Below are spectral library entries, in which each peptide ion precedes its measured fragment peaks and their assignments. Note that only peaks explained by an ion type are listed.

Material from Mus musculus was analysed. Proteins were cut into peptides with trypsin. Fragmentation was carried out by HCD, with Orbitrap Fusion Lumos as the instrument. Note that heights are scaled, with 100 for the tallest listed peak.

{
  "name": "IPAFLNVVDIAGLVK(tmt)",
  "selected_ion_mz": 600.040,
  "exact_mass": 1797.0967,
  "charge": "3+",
  "mz_values": [120.081, 141.102, 143.118, 169.097, 171.113, 183.149, 186.124, 201.123, 211.144, 214.118, 215.103, 228.134, 229.118, 230.170, 233.165, 242.150, 261.160, 282.181, 300.155, 313.188, 314.171, 316.166, 327.203, 357.177, 359.250, 375.202, 376.276, 401.255, 428.214, 429.250, 474.271, 475.344, 514.339, 542.333, 543.293, 588.428, 627.439, 628.383, 639.350, 642.361, 645.450, 656.377, 716.487, 727.450, 738.420, 755.445, 829.568, 854.513, 855.516, 944.595, 952.517, 969.540, 1082.624, 1083.627],
  "intensity_values": [2, 2, 8, 6, 2, 2, 2, 6, 3, 2, 7, 2, 2, 19, 1, 5, 1, 5, 1, 1, 2, 14, 3, 2, 2, 3, 100, 9, 2, 21, 3, 98, 4, 7, 12, 12, 1, 1, 3, 20, 71, 21, 22, 5, 4, 27, 2, 5, 5, 4, 2, 41, 2, 3],
  "ion": ["immonium F", "PA-CO internal", "GL-CO internal", "PA internal", "GL internal", "a2+", "NV-CO internal", "DI-CO internal", "b2+", "NV internal", "VD internal", "LN internal", "DI internal", "whole tag", "FL-CO internal", "IAG internal", "FL internal", "b3+", "DIA internal", "NVV internal", "VVD internal", "PAF internal", "LNV internal", "DIAG internal", "y1-NH3+", "FLN internal", "y1+", "a4+", "NVVD internal", "b4+", "FLNV internal", "y2+", "a5+", "b5+", "PAFLN internal", "y3+", "y4-H2O+", "a6+", "b6-NH3+", "PAFLNV internal", "y4+", "b6+", "y5+", "a7+", "b7-NH3+", "b7+", "y6+", "b8+", "b8+ iso1", "y7+", "b9-NH3+", "b9+", "b10+", "b10+ iso1"]
}
Estimated probability: 0.99

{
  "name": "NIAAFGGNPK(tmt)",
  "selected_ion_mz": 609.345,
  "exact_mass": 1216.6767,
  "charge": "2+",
  "mz_values": [120.081, 143.081, 185.128, 191.118, 200.139, 205.097, 211.108, 219.113, 228.134, 229.093, 230.170, 262.119, 271.176, 281.161, 282.145, 290.150, 299.172, 326.146, 333.156, 353.182, 359.249, 370.209, 376.162, 376.276, 455.318, 473.329, 570.345, 587.372, 644.393, 684.388, 701.414, 831.457, 848.482, 902.494, 919.519, 973.530, 990.557],
  "intensity_values": [11, 1, 2, 2, 60, 2, 3, 2, 46, 2, 18, 3, 1, 3, 5, 1, 30, 1, 1, 1, 1, 5, 2, 13, 2, 100, 2, 6, 14, 3, 47, 2, 29, 2, 17, 2, 13],
  "ion": ["immonium F", "AA internal", "IA internal", "AF-CO internal", "a2+", "FG internal", "b2-NH3+", "AF internal", "b2+", "GGN internal", "whole tag", "FGG internal", "a3+", "b3-H2O+", "b3-NH3+", "AAF internal", "b3+", "GGNP internal", "AFGG internal", "b4-NH3+", "y1-NH3+", "b4+", "FGGN internal", "y1+", "y2-H2O+", "y2+", "y3-NH3+", "y3+", "y4+", "y5-NH3+", "y5+", "y6-NH3+", "y6+", "y7-NH3+", "y7+", "y8-NH3+", "y8+"]
}
Estimated probability: 0.99

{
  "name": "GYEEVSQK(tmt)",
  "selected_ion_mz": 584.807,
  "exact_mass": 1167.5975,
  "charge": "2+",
  "mz_values": [136.076, 187.108, 193.097, 201.123, 211.108, 221.092, 229.119, 230.170, 231.097, 241.082, 259.093, 265.118, 293.114, 322.140, 332.124, 340.151, 350.135, 358.162, 376.276, 422.155, 451.183, 479.178, 486.324, 487.308, 504.334, 573.355, 574.340, 591.366, 673.410, 690.435, 801.466, 819.477, 930.510, 948.520],
  "intensity_values": [28, 1, 69, 5, 1, 31, 2, 19, 4, 10, 19, 2, 3, 2, 3, 2, 12, 2, 55, 2, 2, 5, 2, 9, 26, 5, 5, 100, 2, 38, 6, 18, 2, 8],
  "ion": ["immonium Y", "VS internal", "a2+", "EV-CO internal", "EV-H2O internal", "b2+", "EV internal", "whole tag", "EE-CO internal", "EE-H2O internal", "EE internal", "YE-CO internal", "YE internal", "a3+", "b3-H2O+", "EEV-H2O internal", "b3+", "EEV internal", "y1+", "YEE internal", "a4+", "b4+", "y2-H2O+", "y2-NH3+", "y2+", "y3-H2O+", "y3-NH3+", "y3+", "y4-NH3+", "y4+", "y5-H2O+", "y5+", "y6-H2O+", "y6+"]
}
Estimated probability: 0.99

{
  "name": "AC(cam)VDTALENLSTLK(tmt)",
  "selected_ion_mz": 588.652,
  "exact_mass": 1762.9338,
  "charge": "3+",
  "mz_values": [133.043, 157.134, 171.076, 173.092, 185.128, 187.144, 189.087, 199.071, 200.139, 204.080, 215.103, 215.139, 217.082, 226.082, 228.134, 230.170, 232.075, 232.111, 243.134, 244.093, 260.107, 270.109, 286.176, 288.119, 298.140, 314.171, 316.151, 330.218, 331.144, 339.167, 357.177, 359.249, 375.134, 376.276, 387.188, 401.203, 428.214, 446.171, 476.181, 489.360, 529.208, 547.219, 572.397, 590.408, 600.245, 618.255, 659.429, 677.440, 713.328, 731.340, 772.513, 790.523, 842.371, 860.382, 886.555, 887.541, 904.566, 974.424, 1016.582, 1033.608],
  "intensity_values": [3, 3, 2, 4, 3, 6, 2, 6, 7, 10, 2, 3, 3, 9, 3, 20, 31, 7, 6, 8, 4, 16, 2, 8, 5, 2, 4, 2, 4, 2, 7, 2, 9, 95, 3, 6, 2, 5, 2, 62, 6, 7, 5, 63, 10, 14, 7, 100, 5, 7, 3, 9, 3, 5, 2, 2, 7, 2, 3, 4],
  "ion": ["immonium C(cam)", "AL-CO internal", "ST-H2O internal", "TA internal", "AL internal", "TL-CO internal", "ST internal", "DT-H2O internal", "NL-CO internal", "a2+", "VD internal", "TL internal", "DT internal", "EN-H2O internal", "NL internal", "whole tag", "b2+", "C(cam)V-CO internal", "LE internal", "EN internal", "C(cam)V internal", "DTA-H2O internal", "TAL internal", "DTA internal", "VDT-H2O internal", "ALE internal", "VDT internal", "y4-H2O++", "b3+", "LEN-H2O internal", "LEN internal", "y1-NH3+", "C(cam)VD internal", "y1+", "VDTA internal", "DTAL internal", "ALEN internal", "b4+", "C(cam)VDT internal", "y2+", "b5-H2O+", "b5+", "y3-H2O+", "y3+", "b6-H2O+", "b6+", "y4-H2O+", "y4+", "b7-H2O+", "b7+", "y5-H2O+", "y5+", "b8-H2O+", "b8+", "y6-H2O+", "y6-NH3+", "y6+", "b9+", "y7-NH3+", "y7+"]
}
Estimated probability: 0.99

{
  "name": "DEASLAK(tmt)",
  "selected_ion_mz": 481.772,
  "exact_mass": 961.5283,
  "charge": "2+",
  "mz_values": [173.092, 173.128, 183.076, 201.087, 201.124, 217.082, 227.066, 230.170, 245.077, 288.120, 298.104, 316.114, 359.249, 376.276, 385.136, 403.146, 447.313, 560.397, 629.419, 647.429, 700.456, 718.466],
  "intensity_values": [9, 7, 8, 4, 2, 31, 3, 45, 63, 2, 1, 13, 2, 79, 9, 1, 100, 29, 2, 29, 4, 57],
  "ion": ["EA-CO internal", "SL-CO internal", "EA-H2O internal", "EA internal", "SL internal", "a2+", "b2-H2O+", "whole tag", "b2+", "a3+", "b3-H2O+", "b3+", "y1-NH3+", "y1+", "b4-H2O+", "b4+", "y2+", "y3+", "y4-H2O+", "y4+", "y5-H2O+", "y5+"]
}
Estimated probability: 0.98

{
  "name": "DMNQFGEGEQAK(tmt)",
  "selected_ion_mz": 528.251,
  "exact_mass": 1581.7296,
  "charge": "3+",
  "mz_values": [120.081, 219.080, 224.160, 226.082, 229.064, 230.170, 244.093, 247.075, 297.119, 315.130, 334.140, 361.118, 376.276, 390.177, 391.161, 447.313, 472.150, 489.177, 558.345, 575.371, 636.245, 686.399, 704.409, 743.424, 744.409, 761.435, 947.498, 1094.564],
  "intensity_values": [14, 30, 2, 8, 2, 18, 9, 9, 3, 3, 2, 8, 100, 3, 2, 99, 3, 7, 39, 35, 4, 7, 57, 2, 3, 10, 6, 2],
  "ion": ["immonium F", "a2+", "y2++", "GEG-H2O internal", "b2-H2O+", "whole tag", "GEG internal", "b2+", "GEQ-H2O internal", "GEQ internal", "FGE internal", "b3+", "y1+", "NQF internal", "FGEG internal", "y2+", "b4-NH3+", "b4+", "y3-NH3+", "y3+", "b5+", "y4-H2O+", "y4+", "y5-H2O+", "y5-NH3+", "y5+", "y7+", "y8+"]
}
Estimated probability: 0.99